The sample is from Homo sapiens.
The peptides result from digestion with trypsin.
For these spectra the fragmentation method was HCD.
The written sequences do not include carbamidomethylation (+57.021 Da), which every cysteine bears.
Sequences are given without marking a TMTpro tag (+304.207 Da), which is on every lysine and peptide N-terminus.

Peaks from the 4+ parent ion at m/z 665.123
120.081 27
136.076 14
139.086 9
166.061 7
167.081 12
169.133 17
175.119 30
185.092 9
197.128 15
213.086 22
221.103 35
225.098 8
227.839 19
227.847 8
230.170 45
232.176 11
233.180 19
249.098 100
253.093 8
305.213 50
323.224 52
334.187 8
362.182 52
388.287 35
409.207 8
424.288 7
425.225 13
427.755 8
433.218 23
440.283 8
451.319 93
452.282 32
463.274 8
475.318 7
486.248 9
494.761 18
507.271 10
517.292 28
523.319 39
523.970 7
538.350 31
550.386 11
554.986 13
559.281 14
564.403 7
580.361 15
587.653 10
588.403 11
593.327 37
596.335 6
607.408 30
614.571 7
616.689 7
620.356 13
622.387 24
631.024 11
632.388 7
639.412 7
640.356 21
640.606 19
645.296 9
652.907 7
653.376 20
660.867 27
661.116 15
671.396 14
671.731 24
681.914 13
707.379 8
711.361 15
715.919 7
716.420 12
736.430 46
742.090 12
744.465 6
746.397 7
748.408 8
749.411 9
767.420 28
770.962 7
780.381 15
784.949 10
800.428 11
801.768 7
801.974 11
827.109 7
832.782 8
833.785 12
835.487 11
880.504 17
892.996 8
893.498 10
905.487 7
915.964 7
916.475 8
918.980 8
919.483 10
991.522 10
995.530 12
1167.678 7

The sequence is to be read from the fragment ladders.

The precursor at m/z 665.123 with charge 4+ has a neutral mass of 2656.463 Da.

y ions read from the C-terminal end; the starting point is water plus a proton (19.018):
y1 451.319: +432.301 = K(+304.21)
y2 538.350: +87.031 = S
y3 653.376: +115.026 = D
y4 767.420: +114.044 = N
y5 880.504: +113.084 = L/I
y6 995.530: +115.026 = D
From the final y ion to the full peptide (MH+): 1661.94 = a gap, not read here

The b series goes from the N-terminus, and its starting value is a proton (1.007):
b1 452.282: +451.275 = F with the terminal +304.21
b2 523.319: +71.037 = A
b3 622.387: +99.068 = V
b4 736.430: +114.043 = N

From b 736.430, y 995.530 and the neutral mass: 926.52 = a gap, not read here

These steps get as far as FAVN[926.52]DLNDSK, leaving the gaps open. Leu and Ile weigh the same, so both are written L.

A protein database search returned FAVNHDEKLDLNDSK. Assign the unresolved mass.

926.52: HDEK(tmtpro)L, 926.515 by calculation
Its calculated mass is 2656.464 Da, and the precursor gives 2656.463.

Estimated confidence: very high, 99%
Matched peaks: 451.319 = y_1, 305.213 = tag ion, 736.430 = b_4, 523.319 = b_2, 593.327 = b_10+++, 452.282 = b_1, 538.350 = y_2, 517.292 = b_8+++, 767.420 = y_4, 120.081 = imm F, 660.867 = prec-NH3++++, 622.387 = b_3, 653.376 = y_3, 494.761 = b_6++, 880.504 = y_5, 661.116 = prec-NH3++++ M+1, 559.281 = b_7++, 554.986 = b_9+++, 995.530 = y_6, 631.024 = b_11+++, 835.487 = y_9++, 893.498 = y_10++ M+1, 749.411 = y_4-H2O, 486.248 = b_6-NH3++, 707.379 = b_13+++, 892.996 = y_10++, 424.288 = a_1, 770.962 = y_8++